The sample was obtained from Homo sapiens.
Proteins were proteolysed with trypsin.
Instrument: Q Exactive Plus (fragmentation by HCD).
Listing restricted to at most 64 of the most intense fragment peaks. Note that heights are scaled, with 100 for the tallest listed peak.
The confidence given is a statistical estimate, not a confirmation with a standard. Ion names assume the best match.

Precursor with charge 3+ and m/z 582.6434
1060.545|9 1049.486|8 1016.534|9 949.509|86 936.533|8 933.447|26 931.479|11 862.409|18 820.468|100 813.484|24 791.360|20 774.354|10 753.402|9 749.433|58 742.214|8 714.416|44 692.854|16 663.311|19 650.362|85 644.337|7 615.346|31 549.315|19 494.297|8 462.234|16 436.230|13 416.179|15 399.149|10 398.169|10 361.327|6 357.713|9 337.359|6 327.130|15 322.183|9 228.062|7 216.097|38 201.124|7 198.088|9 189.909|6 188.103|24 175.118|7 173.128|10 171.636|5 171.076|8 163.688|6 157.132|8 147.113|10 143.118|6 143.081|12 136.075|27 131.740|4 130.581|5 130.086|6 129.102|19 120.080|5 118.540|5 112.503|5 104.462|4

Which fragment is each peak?
714.416 is b7, 615.346 is b6, 933.447 is y8, 813.484 is b8, 791.360 is y6, 663.311 is y5, 129.102 is y1-18, 862.409 is y7, 692.854 is y13-18^2, 462.234 is y3, 147.113 is y1, 774.354 is y6-17, 357.713 is b7^2, 130.086 is y1-17

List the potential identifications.
KTNLSAVVAAQSNWEK
Assignment confidence: 0.99